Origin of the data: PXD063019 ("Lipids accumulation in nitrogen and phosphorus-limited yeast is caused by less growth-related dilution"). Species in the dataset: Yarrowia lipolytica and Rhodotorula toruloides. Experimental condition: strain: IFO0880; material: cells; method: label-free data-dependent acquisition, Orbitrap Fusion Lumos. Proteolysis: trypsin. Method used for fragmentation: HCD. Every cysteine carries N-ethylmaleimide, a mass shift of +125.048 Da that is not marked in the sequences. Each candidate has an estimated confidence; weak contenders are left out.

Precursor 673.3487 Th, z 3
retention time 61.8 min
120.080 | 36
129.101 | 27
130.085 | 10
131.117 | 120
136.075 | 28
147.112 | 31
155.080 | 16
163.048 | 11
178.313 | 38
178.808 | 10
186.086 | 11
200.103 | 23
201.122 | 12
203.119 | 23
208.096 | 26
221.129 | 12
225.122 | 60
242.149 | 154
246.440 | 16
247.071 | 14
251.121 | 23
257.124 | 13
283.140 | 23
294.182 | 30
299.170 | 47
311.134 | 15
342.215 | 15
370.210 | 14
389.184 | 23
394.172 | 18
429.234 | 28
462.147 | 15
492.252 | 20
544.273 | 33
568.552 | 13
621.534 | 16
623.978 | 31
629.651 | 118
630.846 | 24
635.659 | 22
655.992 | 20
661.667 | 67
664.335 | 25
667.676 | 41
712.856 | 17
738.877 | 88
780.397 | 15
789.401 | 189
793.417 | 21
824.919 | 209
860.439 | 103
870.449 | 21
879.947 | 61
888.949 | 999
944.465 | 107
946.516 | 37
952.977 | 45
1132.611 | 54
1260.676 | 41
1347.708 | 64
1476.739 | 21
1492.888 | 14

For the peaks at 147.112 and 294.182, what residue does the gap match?
The residue mass of phenylalanine (F) is 147.068, which matches the gap of 147.070.

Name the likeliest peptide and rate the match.
LQGAATESGASVFRVSYFK, very high, 99%

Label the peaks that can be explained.
y1 = 147.112, y2 = 294.182, y4 = 544.273, y7 = 946.516, y9 = 1132.611, y11 = 1260.676, y11^2 = 630.846, y12 = 1347.708, y13 = 1476.739, y13^2 = 738.877, y14^2 = 789.401, y15^2 = 824.919, y16^2 = 860.439, y17^2 = 888.949, y18^2 = 952.977, b2 = 242.149, b3 = 299.170, b4 = 370.210, y1-H2O = 129.101, y1-NH3 = 130.085, y14-H2O^2 = 780.397, y17-H2O^2 = 879.947, y18-NH3^2 = 944.465, b2-NH3 = 225.122, a4 = 342.215, precursor-NH3^3 = 667.676, QG internal = 186.086, GAA internal = 200.103, QGA internal = 257.124, F immonium = 120.080, Y immonium = 136.075

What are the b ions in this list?
b2, b3 and b4.

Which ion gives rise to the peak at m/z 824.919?
The peak at m/z 824.919 is y15^2: the last 15 residues (ATESGASVFRVSYFK), charge 2+.